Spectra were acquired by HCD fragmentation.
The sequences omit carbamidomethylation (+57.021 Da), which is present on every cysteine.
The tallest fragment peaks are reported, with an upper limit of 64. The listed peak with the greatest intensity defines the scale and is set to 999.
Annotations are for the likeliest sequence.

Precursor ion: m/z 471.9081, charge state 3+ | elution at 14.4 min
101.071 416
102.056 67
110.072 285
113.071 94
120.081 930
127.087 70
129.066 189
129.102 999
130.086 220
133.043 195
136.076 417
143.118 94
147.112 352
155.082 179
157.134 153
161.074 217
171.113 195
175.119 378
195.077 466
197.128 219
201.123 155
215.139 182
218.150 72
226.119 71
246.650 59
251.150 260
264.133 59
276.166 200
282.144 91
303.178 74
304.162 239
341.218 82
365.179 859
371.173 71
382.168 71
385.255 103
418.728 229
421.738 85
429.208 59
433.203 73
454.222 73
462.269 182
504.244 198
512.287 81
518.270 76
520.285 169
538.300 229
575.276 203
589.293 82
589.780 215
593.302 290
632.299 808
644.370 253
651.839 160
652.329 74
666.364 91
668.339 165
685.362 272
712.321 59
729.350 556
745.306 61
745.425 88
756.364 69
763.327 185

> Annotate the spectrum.
y1 +R = 175.119; y2 +E = 304.162; y3 +E = 433.203; y4 +A = 504.244; y5 +A = 575.276; y6 +G = 632.299; y7 +P = 729.350; y7++ = 365.179; y12+++ = 429.208; b5 = 538.300; b6 +F = 685.362; y7-NH3 = 712.321; b2-H2O++ = 120.081; b5-H2O = 520.285; b6-NH3 = 668.339; int. PGA = 226.119; int. PPS-H2O = 264.133; int. PPS = 282.144; imm Q = 101.071; imm E = 102.056

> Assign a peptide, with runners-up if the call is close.
KQPPSFPGAAEER
Est. probability: 0.99